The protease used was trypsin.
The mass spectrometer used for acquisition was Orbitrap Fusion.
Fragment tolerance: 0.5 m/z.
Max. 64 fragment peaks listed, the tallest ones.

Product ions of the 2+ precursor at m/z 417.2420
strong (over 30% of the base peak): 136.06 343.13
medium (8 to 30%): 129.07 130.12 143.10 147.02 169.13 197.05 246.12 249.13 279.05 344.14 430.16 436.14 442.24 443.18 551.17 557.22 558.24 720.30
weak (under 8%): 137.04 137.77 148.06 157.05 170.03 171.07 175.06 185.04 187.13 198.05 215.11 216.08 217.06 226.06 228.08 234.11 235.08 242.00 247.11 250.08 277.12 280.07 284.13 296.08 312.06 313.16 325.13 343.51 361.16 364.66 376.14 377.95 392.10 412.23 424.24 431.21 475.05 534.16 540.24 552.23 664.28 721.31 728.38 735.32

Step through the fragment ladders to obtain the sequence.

The precursor at m/z 417.2420 with charge 2+ has a neutral mass of 832.469 Da.

y series, reading in from the C-terminus, initial value water plus a proton (19.018):
y1 147.02: +128.00 = K/Q
y2 246.12: +99.10 = V
y3 343.13: +97.01 = P
y4 442.24: +99.11 = V
y5 557.22: +114.98 = D
y6 720.30: +163.08 = Y
Gap between the last y ion and the whole peptide (MH+): 113.18 = L/I

b series, N-terminal end first, starting from the mass of a proton (1.007):
b2 277.12: +276.11 = maybe E + F, or E + M(+15.99), or L/I + Y; order not shown
b3 392.10: +114.98 = D

The spectrum is assigned to LYDVPVK, calculated mass 832.469 Da. Caveat: nothing in these steps tells L from I or K from Q.

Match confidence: very high
Annotated peaks:
| m/z | ion |
|---|---|
| 129.07 | y1-H2O |
| 136.06 | Y immonium |
| 147.02 | y1 |
| 228.08 | y2-H2O |
| 246.12 | y2 |
| 249.13 | a2 |
| 277.12 | b2 |
| 279.05 | y5²⁺ |
| 325.13 | y3-H2O |
| 343.13 | y3 |
| 392.10 | b3 |
| 424.24 | y4-H2O |
| 442.24 | y4 |
| 443.18 | y4 13C |
| 540.24 | y5-NH3 |
| 557.22 | y5 |
| 720.30 | y6 |
| 721.31 | y6 13C |